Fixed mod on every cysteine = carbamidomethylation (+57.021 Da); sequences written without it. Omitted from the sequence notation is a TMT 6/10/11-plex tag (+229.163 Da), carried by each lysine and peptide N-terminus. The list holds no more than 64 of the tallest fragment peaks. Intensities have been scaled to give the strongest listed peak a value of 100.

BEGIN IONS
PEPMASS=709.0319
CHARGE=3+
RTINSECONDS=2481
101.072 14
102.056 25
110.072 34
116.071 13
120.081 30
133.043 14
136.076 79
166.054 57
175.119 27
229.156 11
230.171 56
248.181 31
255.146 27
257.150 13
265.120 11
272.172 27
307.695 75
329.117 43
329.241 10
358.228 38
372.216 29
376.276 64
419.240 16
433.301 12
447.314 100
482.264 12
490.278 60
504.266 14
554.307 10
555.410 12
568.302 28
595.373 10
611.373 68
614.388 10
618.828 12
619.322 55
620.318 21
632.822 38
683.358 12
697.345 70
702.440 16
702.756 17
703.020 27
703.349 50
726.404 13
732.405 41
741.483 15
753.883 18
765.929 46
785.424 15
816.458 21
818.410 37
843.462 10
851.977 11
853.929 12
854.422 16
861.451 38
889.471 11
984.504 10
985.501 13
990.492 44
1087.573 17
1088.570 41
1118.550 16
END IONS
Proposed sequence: RLDEYTQEEIEAFPR [high, 99%]
PTMs: only the fixed ones
Monoisotopic mass: 2124.0690 Da
Error: +2.3 ppm
Cleavages seen: 11 of 14
Protein match: Large ribosomal subunit protein uL13m (Mrpl13, F7FDQ1)
Species: Rattus norvegicus
Neutral mass: 2124.074 Da
Peak labels: 101.072 imm. Q; 102.056 imm. E; 120.081 imm. F; 136.076 imm. Y; 175.119 y1; 230.171 cleaved tag; 255.146 y2-NH3; 265.120 int. YT; 272.172 y2; 307.695 b3++; 372.216 b4++; 419.240 y3; 490.278 y4; 568.302 b7++; 614.388 b3; 619.322 y5; 632.822 b8++; 697.345 b9++; 703.349 precursor-NH3+++; 726.404 b4-NH3; 732.405 y6; 753.883 b10++; 818.410 b11++; 853.929 b12++; 861.451 y7; 889.471 b5-NH3; 990.492 y8; 1118.550 y9

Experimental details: Organism: Rattus norvegicus. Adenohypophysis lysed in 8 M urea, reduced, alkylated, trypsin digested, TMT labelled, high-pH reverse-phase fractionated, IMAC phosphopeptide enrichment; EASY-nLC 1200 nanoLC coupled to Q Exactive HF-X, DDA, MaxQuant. Protease used: trypsin. Method used for fragmentation: HCD.